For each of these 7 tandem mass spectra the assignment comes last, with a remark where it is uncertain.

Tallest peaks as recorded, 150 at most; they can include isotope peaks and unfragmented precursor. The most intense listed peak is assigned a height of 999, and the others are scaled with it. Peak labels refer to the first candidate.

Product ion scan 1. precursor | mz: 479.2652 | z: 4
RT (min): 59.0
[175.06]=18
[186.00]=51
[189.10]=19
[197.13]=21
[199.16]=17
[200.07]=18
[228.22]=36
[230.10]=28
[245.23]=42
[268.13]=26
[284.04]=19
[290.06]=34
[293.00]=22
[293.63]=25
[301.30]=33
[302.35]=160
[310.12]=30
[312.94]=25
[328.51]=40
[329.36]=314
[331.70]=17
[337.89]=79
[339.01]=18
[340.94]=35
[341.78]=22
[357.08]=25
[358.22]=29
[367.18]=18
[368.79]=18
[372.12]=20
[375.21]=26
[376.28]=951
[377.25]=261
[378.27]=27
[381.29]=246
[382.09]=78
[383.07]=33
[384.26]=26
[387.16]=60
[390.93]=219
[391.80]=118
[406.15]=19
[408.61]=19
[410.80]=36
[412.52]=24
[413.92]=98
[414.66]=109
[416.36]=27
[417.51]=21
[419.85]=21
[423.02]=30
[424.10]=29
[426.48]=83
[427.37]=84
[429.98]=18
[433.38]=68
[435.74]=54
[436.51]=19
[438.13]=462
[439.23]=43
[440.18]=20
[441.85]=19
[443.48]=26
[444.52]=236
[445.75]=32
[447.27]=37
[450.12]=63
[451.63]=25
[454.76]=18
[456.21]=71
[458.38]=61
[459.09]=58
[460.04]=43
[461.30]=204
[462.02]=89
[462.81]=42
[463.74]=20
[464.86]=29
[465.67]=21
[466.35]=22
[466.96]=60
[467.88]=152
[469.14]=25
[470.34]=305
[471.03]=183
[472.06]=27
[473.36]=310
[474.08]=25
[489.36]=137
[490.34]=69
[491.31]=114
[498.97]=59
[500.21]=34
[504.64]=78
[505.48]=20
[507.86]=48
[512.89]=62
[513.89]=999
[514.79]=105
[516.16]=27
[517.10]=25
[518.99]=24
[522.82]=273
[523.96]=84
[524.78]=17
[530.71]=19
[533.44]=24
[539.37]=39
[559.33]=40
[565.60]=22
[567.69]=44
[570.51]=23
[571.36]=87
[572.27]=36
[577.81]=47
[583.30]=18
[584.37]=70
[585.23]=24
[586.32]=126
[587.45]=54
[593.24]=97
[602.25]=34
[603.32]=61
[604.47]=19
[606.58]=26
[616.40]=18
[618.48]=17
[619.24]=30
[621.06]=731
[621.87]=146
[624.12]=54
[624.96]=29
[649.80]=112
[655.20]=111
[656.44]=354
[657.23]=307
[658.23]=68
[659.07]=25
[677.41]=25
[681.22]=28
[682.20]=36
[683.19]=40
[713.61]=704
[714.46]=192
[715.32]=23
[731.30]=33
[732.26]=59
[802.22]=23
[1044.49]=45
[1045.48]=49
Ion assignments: 376.28 [y1 +K(tmt)] | 489.36 [y2 +L] | 603.32 [y3 +N] | 302.35 [y3 2+] | 473.36 [b8 2+] | 1044.49 [b9 +V] | 522.82 [b9 2+] | 571.36 [b10 2+ +P] | 621.06 [b11 2+ +V] | 713.61 [b13 2+ +AN] | 586.32 [y3-NH3] | 381.29 [b6 2+ or b10 3+] | 438.13 [b7 2+ or b12 3+] | 513.89 [b14 3+ or b9-H2O 2+] | 656.44 [b12 2+ or y4-H2O] | 377.25 [y1 isotope] | 587.45 [y3-NH3 isotope] | 604.47 [y3 isotope]
Putative peptide: NHDHQEIAVPVANLK(tmt) 99%
Modified residues: a TMT 6/10/11-plex tag on K15
Molecular formula: C81[13C]4H137N24[15N]O25
Calculated mass: 1913.0322 Da
Cleavages seen: 7 of 14
Source protein: Nucleoplasmin-3 (NPM3, O75607)

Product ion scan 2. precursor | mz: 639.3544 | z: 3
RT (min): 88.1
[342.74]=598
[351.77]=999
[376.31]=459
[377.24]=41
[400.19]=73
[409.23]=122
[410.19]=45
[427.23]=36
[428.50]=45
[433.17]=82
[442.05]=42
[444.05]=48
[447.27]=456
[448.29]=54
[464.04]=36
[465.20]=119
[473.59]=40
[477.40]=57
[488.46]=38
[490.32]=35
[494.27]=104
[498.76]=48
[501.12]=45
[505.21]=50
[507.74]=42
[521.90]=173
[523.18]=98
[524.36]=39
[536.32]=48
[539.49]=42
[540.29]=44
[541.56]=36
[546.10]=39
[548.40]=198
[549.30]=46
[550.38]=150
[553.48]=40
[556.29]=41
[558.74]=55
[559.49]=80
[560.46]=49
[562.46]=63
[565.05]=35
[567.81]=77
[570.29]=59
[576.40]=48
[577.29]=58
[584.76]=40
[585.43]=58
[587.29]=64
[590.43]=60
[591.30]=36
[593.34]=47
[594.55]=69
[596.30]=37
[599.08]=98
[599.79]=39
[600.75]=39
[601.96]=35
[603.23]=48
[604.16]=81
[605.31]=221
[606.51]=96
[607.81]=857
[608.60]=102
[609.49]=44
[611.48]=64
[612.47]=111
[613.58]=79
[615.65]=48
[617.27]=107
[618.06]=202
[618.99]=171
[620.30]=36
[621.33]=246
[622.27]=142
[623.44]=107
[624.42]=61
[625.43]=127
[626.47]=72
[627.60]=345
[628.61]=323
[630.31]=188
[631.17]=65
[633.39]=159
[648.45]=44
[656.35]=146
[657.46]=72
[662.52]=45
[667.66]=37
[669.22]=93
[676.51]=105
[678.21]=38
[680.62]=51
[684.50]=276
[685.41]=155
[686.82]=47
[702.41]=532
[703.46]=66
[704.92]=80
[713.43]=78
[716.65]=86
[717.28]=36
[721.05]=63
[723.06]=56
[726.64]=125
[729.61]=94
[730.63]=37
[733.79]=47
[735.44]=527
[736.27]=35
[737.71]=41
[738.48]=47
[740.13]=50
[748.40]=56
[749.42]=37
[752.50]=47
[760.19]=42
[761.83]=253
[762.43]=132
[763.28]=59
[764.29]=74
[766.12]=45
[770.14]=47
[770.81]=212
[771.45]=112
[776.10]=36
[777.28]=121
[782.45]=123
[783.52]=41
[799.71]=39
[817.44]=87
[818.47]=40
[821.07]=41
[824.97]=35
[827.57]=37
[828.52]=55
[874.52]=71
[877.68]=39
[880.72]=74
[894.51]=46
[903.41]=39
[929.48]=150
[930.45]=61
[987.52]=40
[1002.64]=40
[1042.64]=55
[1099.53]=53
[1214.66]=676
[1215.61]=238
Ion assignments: 376.31 [y1 +K(tmt)] | 447.27 [y2 +A] | 548.40 [y3 +T] | 605.31 [y4 +G] | 702.41 [y5 +P] | 351.77 [y5 2+] | 817.44 [y6 +D] | 409.23 [y6 2+] | 874.52 [y7 +G] | 987.52 [y8 +L] | 494.27 [y8 2+] | 556.29 [b5] | 669.22 [b6 +L] | 782.45 [b7 +L] | 929.48 [b8 +M(ox)] | 465.20 [b8 2+] | 1042.64 [b9 +L] | 521.90 [b9 2+] | 1099.53 [b10 +G] | 550.38 [b10 2+] | 1214.66 [b11 +D] | 607.81 [b11 2+] | 656.35 [b12 2+ +P] | 735.44 [b14 2+ +GT] | 770.81 [b15 2+ +A] | 633.39 [precursor-H2O 3+] | 377.24 [y1 isotope] | 448.29 [y2 isotope] | 549.30 [y3 isotope] | 703.46 [y5 isotope] | 783.52 [b7 isotope] | 818.47 [y6 isotope] | 930.45 [b8 isotope] | 1215.61 [b11 isotope]
Putative peptide: RGDINLLM(ox)LGDPGTAK(tmt) 99%
Modified residues: oxidation on M8 and a TMT 6/10/11-plex tag on K16
Molecular formula: C79[13C]4H143N22[15N]O26S
Calculated mass: 1915.0400 Da
Cleavages seen: 11 of 15
Source protein: DNA replication licensing factor MCM5 (MCM5, P33992)

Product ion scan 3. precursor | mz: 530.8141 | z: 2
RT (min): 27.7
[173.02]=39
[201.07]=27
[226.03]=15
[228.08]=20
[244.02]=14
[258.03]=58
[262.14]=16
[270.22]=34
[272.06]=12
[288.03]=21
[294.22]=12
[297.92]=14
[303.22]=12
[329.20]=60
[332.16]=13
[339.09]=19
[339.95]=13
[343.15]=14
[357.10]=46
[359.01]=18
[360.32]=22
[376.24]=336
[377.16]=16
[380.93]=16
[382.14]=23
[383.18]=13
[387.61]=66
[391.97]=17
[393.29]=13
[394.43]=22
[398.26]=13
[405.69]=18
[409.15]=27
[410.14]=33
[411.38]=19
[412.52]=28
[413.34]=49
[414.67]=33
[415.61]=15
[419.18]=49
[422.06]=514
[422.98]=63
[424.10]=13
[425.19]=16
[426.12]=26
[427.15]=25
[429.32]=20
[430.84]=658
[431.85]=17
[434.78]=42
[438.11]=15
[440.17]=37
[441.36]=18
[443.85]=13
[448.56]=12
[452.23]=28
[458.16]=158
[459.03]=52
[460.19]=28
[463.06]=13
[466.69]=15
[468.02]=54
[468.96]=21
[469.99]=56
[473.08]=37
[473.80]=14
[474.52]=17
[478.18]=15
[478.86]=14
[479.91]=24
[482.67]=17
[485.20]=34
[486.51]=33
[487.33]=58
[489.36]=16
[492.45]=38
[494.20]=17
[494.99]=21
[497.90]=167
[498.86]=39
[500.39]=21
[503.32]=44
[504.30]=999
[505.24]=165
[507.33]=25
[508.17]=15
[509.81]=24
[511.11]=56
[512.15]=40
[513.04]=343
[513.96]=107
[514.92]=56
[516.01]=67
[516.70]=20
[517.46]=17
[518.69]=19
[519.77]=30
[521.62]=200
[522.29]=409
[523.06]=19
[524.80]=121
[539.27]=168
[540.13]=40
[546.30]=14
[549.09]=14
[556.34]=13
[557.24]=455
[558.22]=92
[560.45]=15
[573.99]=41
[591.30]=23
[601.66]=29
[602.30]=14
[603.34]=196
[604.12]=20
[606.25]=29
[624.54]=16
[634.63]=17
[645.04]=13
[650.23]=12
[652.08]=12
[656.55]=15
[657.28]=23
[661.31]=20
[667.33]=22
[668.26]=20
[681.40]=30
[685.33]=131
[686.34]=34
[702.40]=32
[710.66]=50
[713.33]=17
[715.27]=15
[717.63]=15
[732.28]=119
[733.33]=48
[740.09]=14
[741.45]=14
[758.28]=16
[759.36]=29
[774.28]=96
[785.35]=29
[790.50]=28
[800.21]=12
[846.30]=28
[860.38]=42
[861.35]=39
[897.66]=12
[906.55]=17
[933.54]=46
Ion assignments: 376.24 [y1 +K(tmt)] | 504.30 [y2 +Q] | 603.34 [y3 +V] | 732.28 [y4 +E] | 860.38 [y5 +Q] | 430.84 [y5 2+] | 201.07 [b2 +SI] | 329.20 [b3 +Q] | 458.16 [b4 +E] | 557.24 [b5 +V] | 685.33 [b6 +Q] | 440.17 [b4-H2O] | 539.27 [b5-H2O] | 667.33 [b6-H2O] | 173.02 [a2] | 521.62 [precursor-H2O 2+] | 377.16 [y1 isotope] | 459.03 [b4 isotope] | 505.24 [y2 isotope] | 558.22 [b5 isotope] | 686.34 [b6 isotope] | 733.33 [y4 isotope]
Putative peptide: SIQEVQK(tmt) 99%
Modified residues: a TMT 6/10/11-plex tag on K7
Molecular formula: C43[13C]4H82N11[15N]O15
Calculated mass: 1059.6127 Da
Cleavages seen: 5 of 6
Source protein: Exosome RNA helicase MTR4 (MTREX, P42285)

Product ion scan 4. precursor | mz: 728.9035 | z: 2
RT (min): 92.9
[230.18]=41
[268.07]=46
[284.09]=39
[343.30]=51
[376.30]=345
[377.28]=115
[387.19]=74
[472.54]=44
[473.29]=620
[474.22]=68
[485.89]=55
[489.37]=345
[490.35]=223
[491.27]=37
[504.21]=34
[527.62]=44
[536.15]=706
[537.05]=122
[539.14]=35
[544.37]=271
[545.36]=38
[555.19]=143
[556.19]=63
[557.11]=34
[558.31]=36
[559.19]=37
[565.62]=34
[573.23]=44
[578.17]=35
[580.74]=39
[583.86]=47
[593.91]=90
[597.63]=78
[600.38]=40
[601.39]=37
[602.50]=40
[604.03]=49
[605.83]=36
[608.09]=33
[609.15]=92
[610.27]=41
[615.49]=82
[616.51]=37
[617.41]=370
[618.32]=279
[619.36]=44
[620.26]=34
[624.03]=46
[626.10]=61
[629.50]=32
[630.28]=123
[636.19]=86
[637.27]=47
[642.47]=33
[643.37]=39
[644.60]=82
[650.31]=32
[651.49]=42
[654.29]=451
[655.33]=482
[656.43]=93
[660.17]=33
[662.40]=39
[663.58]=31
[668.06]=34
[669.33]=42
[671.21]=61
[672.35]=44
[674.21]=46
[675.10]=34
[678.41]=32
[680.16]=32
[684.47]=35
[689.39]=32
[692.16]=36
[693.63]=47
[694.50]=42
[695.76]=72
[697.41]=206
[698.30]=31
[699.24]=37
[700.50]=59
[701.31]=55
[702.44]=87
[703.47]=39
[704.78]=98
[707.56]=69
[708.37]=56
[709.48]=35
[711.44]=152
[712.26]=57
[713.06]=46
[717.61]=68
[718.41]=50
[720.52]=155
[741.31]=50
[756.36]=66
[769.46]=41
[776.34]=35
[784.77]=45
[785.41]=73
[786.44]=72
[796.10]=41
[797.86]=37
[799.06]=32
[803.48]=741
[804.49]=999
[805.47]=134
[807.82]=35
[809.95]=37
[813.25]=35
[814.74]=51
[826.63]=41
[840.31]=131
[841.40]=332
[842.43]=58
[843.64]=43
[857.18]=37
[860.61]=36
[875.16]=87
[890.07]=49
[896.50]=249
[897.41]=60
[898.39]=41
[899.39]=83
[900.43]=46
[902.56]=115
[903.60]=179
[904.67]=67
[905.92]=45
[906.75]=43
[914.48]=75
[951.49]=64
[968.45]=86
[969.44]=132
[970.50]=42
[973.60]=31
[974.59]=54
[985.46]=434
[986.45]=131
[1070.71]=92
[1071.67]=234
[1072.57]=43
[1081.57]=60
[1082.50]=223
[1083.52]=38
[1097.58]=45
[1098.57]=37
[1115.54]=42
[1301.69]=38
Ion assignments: 376.30 [y1 +K(tmt)] | 489.37 [y2 +L] | 617.41 [y3 +Q] | 803.48 [y4 +W] | 902.56 [y5 +V] | 973.60 [y6 +A] | 1070.71 [y7 +P] | 536.15 [y7 2+] | 387.19 [b4] | 555.19 [b6 +PA] | 654.29 [b7 +V] | 840.31 [b8 +W] | 968.45 [b9 +Q] | 1081.57 [b10 +L] | 600.38 [y3-NH3] | 636.19 [b7-H2O] | 377.28 [y1 isotope] | 556.19 [b6 isotope] | 637.27 [b7-H2O isotope]
Putative peptide: VGDDPAVWQLK(tmt) 99%
Modified residues: a TMT 6/10/11-plex tag on K11
Molecular formula: C64[13C]4H106N15[15N]O19
Calculated mass: 1455.7925 Da
Cleavages seen: 7 of 10
Source protein: Talin-1 (TLN1, Q9Y490)

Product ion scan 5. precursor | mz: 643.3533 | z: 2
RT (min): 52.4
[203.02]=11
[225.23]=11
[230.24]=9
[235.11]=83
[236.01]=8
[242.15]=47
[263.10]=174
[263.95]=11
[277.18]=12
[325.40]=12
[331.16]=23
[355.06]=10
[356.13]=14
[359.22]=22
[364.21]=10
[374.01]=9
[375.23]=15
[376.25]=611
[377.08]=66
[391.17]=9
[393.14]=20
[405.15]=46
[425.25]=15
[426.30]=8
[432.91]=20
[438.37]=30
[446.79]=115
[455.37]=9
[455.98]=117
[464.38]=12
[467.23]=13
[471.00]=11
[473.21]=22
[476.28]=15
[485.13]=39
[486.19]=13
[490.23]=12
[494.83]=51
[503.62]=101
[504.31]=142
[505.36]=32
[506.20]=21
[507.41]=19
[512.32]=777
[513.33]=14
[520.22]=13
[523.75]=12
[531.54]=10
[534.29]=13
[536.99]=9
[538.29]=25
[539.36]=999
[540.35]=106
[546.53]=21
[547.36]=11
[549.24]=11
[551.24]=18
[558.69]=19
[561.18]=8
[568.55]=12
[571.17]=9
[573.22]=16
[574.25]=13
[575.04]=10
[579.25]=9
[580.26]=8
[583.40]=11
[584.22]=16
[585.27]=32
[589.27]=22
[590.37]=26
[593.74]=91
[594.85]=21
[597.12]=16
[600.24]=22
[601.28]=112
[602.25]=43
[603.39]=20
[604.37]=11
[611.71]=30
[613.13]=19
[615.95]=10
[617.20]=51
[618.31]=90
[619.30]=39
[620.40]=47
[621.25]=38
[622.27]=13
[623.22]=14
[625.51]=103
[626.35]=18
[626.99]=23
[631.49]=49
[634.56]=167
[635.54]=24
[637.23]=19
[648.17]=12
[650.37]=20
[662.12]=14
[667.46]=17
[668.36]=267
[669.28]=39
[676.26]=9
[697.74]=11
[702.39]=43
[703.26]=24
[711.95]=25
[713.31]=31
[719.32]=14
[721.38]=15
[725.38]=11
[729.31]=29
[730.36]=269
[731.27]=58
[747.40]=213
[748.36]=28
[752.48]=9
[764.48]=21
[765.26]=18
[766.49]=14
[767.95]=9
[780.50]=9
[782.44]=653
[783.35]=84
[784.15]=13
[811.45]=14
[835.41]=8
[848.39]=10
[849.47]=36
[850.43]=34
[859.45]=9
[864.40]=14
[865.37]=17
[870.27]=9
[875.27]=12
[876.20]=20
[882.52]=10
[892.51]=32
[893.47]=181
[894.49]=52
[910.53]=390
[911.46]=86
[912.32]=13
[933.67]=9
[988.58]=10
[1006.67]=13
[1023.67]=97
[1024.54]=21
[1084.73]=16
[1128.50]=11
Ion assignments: 539.36 [y2 +YK(tmt)] | 668.36 [y3 +E] | 782.44 [y4 +N] | 910.53 [y5 +Q] | 455.98 [y5 2+] | 1023.67 [y6 +L] | 512.32 [y6 2+] | 593.74 [y7 2+ +Y] | 263.10 [b2 +VY] | 504.31 [b4 +LQ] | 618.31 [b5 +N] | 747.40 [b6 +E] | 764.48 [y4-H2O] | 446.79 [y5-H2O 2+] | 600.24 [b5-H2O] | 601.28 [b5-NH3] | 729.31 [b6-H2O] | 730.36 [b6-NH3] | 235.11 [a2] | 590.37 [a5] | 376.25 [y1 or b3] | 893.47 [b7-NH3 or y5-NH3] | 634.56 [precursor-H2O 2+] | 505.36 [b4 isotope] | 540.35 [y2 isotope] | 602.25 [b5-NH3 isotope] | 619.30 [b5 isotope] | 669.28 [y3 isotope] | 731.27 [b6-NH3 isotope] | 748.36 [b6 isotope] | 783.35 [y4 isotope] | 911.46 [y5 isotope] | 1024.54 [y6 isotope]
Putative peptide: VYLQNEYK(tmt) 99%
Modified residues: a TMT 6/10/11-plex tag on K8
Molecular formula: C57[13C]4H93N12[15N]O17
Calculated mass: 1284.6917 Da
Cleavages seen: 6 of 7
Source protein: Leucine-rich PPR motif-containing protein, mitochondrial (LRPPRC, P42704)

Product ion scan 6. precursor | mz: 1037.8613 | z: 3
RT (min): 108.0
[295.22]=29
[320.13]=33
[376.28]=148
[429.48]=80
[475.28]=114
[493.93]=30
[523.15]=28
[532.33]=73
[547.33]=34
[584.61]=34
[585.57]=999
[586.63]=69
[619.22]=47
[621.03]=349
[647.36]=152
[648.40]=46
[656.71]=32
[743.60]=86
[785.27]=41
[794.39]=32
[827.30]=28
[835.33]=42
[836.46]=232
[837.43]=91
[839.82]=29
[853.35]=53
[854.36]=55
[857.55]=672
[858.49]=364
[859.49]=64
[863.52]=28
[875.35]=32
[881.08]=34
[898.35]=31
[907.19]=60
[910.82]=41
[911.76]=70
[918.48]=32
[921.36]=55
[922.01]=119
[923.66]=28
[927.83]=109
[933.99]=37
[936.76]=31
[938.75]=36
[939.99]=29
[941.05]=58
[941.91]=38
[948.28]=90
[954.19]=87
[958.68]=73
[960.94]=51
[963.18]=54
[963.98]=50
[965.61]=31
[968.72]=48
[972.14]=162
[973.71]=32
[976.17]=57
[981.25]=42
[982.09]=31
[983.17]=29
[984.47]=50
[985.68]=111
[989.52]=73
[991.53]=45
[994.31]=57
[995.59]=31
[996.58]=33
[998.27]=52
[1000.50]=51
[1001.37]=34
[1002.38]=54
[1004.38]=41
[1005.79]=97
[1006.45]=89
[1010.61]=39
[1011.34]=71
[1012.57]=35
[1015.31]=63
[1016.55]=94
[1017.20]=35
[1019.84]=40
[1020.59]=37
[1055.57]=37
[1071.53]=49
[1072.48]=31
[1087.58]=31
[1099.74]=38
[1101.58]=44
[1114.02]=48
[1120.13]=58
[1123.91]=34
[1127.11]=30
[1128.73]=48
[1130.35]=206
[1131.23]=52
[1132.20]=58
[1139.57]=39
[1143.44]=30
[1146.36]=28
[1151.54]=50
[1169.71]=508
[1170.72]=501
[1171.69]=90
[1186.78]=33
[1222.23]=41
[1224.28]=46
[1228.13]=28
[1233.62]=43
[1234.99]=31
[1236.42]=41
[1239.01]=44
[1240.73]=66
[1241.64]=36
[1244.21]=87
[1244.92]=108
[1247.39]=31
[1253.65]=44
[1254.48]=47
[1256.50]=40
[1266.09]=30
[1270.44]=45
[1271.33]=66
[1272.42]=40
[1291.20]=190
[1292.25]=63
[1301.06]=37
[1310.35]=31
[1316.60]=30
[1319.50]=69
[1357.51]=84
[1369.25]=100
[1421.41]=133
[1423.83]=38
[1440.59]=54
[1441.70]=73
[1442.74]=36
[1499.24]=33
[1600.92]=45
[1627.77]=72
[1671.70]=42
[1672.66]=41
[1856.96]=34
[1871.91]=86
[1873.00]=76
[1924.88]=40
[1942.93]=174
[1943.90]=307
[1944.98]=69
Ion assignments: 376.28 [y1 +K(tmt)] | 475.28 [y2 +V] | 647.36 [y4 +TA] | 857.55 [y6 +PI] | 1169.71 [y9 +PSQ] | 585.57 [y9 2+] | 1240.73 [y10 +A] | 621.03 [y10 2+] | 836.46 [y15 2+] | 922.01 [y17 2+ +GL] | 1130.35 [y21 2+] | 532.33 [b5] | 619.22 [b6 +S] | 853.35 [b8 +SF] | 1270.44 [b12] | 1440.59 [b14 +GL] | 1871.91 [b19] | 1942.93 [b20 +A] | 972.14 [b20 2+] | 743.60 [y13 2+ or y5-NH3] | 927.83 [b19-H2O 2+ or b19-NH3 2+] | 985.68 [y7 or y18 2+] | 648.40 [y4 isotope] | 858.49 [y6 isotope] | 1241.64 [y10 isotope] | 1873.00 [b19 isotope]
Putative peptide: SALPYSSFSSDQGLGESSAAPSQPITAVK(tmt) 90%
Modified residues: a TMT 6/10/11-plex tag on K29
Molecular formula: C133[13C]4H216N33[15N]O48
Calculated mass: 3110.5611 Da
Cleavages seen: 11 of 28
Source protein: YLP motif-containing protein 1 (YLPM1, P49750)

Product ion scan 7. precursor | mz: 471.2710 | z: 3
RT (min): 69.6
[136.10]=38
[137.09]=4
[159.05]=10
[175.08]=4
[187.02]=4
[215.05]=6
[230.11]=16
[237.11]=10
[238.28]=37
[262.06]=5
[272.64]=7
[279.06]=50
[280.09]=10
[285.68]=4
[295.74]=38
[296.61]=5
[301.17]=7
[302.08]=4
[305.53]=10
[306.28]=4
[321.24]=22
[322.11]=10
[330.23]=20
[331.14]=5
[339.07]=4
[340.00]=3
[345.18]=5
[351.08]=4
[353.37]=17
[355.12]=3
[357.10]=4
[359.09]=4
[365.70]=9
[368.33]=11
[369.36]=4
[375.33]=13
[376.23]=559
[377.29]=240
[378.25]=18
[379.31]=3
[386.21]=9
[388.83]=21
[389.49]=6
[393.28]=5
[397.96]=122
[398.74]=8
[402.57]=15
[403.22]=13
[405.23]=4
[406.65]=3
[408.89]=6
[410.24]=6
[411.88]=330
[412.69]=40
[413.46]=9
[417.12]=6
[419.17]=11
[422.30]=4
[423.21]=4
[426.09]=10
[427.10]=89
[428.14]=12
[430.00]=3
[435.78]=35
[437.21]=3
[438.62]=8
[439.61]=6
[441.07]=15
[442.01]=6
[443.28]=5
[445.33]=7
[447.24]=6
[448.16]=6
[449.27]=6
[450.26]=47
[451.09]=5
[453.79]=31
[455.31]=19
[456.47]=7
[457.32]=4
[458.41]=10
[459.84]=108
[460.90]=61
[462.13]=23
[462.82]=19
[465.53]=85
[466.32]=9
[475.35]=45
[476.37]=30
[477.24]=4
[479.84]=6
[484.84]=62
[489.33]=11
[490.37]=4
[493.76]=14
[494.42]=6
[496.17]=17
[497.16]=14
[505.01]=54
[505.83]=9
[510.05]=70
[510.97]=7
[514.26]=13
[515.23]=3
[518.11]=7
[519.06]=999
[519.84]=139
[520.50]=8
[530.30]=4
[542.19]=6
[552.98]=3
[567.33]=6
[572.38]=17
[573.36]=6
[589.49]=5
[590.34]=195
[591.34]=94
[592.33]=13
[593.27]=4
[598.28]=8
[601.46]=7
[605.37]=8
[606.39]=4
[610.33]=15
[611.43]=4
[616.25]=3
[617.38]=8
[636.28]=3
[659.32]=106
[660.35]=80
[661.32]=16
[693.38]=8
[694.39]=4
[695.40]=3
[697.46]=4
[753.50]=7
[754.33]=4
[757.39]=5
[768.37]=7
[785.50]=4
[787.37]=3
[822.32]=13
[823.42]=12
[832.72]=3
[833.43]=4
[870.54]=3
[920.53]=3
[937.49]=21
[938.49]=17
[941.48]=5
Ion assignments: 376.23 [y1 +K(tmt)] | 475.35 [y2 +V] | 238.28 [y2 2+] | 590.34 [y3 +D] | 295.74 [y3 2+] | 659.32 [b3 +K(tmt)DW] | 411.88 [b4 2+ +Y] | 937.49 [b5 +D] | 519.06 [b6 2+ +V] | 465.53 [precursor-H2O 3+] | 136.10 [immonium Y] | 591.34 [y3 isotope]
Putative peptide: K(tmt)DWYDVK(tmt) 65% / anything else 35%

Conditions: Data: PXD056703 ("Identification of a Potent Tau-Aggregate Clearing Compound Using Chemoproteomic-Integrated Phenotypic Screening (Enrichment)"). Sample from Homo sapiens. Chemoproteomic target identification for a tau-aggregate clearing compound: SH-SY5Y cells were treated with photoaffinity/alkyne probe compounds with or without excess competitor compound, and probe-labelled proteins were enriched and quantified by TMT multiplexing. The study aims to find the protein targets (e.g. ER thioredoxin-domain proteins) that mediate tau aggregate clearance. The sample: strain: SH-SY5Y; material: cell lysate; extract: streptavidin enrichment of probe-labelled proteins. Protease: trypsin. Instrument: Orbitrap Fusion Lumos; fragmentation: CID. Fragment masses are of low resolution, good to about 0.5 m/z.